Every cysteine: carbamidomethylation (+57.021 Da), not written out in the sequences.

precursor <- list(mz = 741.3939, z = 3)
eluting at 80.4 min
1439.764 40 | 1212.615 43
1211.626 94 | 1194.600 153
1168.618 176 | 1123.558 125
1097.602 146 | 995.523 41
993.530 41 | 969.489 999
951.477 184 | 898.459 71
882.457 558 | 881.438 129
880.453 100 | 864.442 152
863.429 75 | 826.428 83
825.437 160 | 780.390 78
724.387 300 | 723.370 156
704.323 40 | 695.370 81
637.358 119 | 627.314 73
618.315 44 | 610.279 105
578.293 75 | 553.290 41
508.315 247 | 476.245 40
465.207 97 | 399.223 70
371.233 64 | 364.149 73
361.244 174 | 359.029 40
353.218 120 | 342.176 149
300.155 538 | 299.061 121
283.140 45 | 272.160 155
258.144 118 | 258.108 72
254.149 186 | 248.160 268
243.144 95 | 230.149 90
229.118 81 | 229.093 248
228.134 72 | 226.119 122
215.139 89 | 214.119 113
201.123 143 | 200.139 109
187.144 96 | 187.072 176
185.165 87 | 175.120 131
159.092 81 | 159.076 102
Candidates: {"ADLVNNLGTIAK[Carbamyl]SGTSEFLTK": "fairly confident"}
Elemental formula: C96H160N26O34; Monoisotopic mass: 2221.1590 Da; Error: +0.4 ppm; Intensity explained: 76%; Bond coverage: 14 of 20; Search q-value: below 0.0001; Organism: Dreissena polymorpha; Observed mass: 2221.160 Da
Peak labels: 159.076 (a2); 187.072 (b2); 187.144 (int(TI-28)); 200.139 (int(NL-28)); 201.123 (int(DL-28)); 214.119 (int(VN)); 215.139 (int(TI)); 228.134 (int(NL)); 229.093 (int(NN)); 229.118 (int(DL)); 230.149 (y2-18); 243.144 (int(AK[Carbamyl])); 248.160 (y2); 272.160 (a3); 300.155 (b3); 342.176 (int(NNL)); 361.244 (y3); 364.149 (int(SEF)); 399.223 (b4); 476.245 (y9-18^2+); 508.315 (y4); 610.279 (b6-17); 627.314 (b6); 637.358 (y5); 723.370 (b7-17); 724.387 (y6); 780.390 (b8-17); 825.437 (y7); 864.442 (y8-18); 880.453 (b9-18); 881.438 (b9-17); 882.457 (y8); 898.459 (b9); 951.477 (y9-18); 969.489 (y9); 993.530 (b10-18); 1123.558 (y10-17); 1194.600 (y11-17); 1211.626 (y11)

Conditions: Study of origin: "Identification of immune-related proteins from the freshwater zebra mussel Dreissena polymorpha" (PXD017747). Biological source: Dreissena polymorpha. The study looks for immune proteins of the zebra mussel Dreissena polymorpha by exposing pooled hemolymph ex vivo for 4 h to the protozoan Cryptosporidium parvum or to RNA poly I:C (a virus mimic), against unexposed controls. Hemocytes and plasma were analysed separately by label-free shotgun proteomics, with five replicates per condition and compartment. Proteins were digested with trypsin. Acquisition was done on Q Exactive HF.